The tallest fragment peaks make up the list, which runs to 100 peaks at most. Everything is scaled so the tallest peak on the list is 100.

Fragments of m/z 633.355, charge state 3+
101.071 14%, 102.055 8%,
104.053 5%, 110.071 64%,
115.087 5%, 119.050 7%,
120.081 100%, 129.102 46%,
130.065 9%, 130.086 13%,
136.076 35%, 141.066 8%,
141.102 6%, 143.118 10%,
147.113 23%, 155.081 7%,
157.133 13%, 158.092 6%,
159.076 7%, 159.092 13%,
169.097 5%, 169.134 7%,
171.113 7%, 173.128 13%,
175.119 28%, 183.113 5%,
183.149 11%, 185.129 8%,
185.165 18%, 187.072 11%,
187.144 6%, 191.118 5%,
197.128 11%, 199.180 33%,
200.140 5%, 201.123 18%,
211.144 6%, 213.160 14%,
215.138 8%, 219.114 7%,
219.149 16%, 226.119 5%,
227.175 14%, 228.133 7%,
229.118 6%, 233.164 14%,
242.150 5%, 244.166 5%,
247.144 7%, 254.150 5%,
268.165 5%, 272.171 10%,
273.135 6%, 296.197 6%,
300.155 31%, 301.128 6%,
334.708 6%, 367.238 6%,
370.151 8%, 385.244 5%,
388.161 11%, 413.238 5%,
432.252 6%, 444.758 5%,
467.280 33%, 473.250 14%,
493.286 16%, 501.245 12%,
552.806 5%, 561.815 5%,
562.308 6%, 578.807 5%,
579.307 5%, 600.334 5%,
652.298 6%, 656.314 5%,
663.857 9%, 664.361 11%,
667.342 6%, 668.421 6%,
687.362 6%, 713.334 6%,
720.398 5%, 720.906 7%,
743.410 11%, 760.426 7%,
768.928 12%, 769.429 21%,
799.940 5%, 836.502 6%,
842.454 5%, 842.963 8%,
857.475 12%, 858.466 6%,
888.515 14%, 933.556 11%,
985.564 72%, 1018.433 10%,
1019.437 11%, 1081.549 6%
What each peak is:
- y1 +K, 147.113
- y7, 888.515
- y7^2+, 444.758
- y8 +P, 985.564
- y8^2+, 493.286
- y9^2+ +H, 561.815
- y12^2+ +LSY, 743.410
- y13^2+ +I, 799.940
- b2 +AD, 187.072
- b3 +L, 300.155
- b4 +I, 413.238
- y1-H2O, 129.102
- y1-NH3, 130.086
- a2, 159.076
- a4, 385.244
- internal-SYH-H2O, 370.151
- internal-SYH, 388.161
- internal-LSYH, 501.245
- imm M, 104.053
- imm H, 110.071
- imm F, 120.081
- imm Y, 136.076
Top candidate: ADLILSYHPPIFRPMK
Confidence: highly likely
Chemical formula: C90H140N22O21S
Calculated monoisotopic mass: 1897.0284 Da
Backbone bonds with an ion: 7 of 15
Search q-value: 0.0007
From protein: NIF3-like protein 1 (NIF3L1, Q9GZT8)
Location: 86-101
Taxon: Homo sapiens
Order not fixed by the main ion series: A1-D2, L5-Y7, P10-M15

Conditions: The sample is from Homo sapiens. Digestion of the proteins employed trypsin. The instrument was Q Exactive Plus, and the fragmentation method was HCD.